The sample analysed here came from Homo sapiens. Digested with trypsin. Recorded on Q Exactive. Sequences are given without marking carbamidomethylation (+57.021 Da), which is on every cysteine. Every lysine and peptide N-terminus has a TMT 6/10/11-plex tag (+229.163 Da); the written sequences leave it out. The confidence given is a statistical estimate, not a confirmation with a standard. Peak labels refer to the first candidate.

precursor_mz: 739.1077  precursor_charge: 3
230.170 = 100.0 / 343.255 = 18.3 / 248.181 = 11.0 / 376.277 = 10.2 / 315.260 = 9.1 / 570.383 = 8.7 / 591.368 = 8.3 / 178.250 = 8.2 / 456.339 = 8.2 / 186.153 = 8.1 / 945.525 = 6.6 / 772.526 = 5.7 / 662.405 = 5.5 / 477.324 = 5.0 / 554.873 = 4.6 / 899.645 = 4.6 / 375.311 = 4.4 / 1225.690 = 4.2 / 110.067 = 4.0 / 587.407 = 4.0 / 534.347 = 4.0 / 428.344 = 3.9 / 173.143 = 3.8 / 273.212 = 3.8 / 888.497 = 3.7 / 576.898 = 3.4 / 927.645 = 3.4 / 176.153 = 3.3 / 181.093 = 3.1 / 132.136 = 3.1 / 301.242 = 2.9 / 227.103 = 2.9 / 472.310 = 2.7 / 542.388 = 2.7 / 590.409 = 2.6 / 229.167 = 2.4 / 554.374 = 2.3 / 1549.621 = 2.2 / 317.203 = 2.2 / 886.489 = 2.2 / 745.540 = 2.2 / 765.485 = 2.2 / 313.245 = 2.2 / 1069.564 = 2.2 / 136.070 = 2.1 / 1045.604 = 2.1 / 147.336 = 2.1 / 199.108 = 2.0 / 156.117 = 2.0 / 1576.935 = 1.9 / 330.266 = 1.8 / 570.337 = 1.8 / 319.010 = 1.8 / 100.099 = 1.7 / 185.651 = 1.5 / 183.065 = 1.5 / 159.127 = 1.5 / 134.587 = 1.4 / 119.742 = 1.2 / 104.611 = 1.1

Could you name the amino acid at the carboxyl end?
K (lysine).

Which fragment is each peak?
y1 376.277; y2 477.324; y3 534.347; y4 591.368; y5 662.405; y7 888.497; y8 945.525; b1 343.255; b2 456.339; b3 570.383; b4 927.645; a1 315.260; a2 428.344; a3 542.388; a4 899.645; whole tag 230.170

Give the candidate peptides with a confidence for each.
LINKPM(ox)VGPEAGGTK (prob. 0.99)

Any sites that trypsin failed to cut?
None.

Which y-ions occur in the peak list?
y1, y2, y3, y4, y5, y7 and y8.

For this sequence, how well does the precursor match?
The theoretical m/z is 739.1078, which gives an error of -0.1 ppm.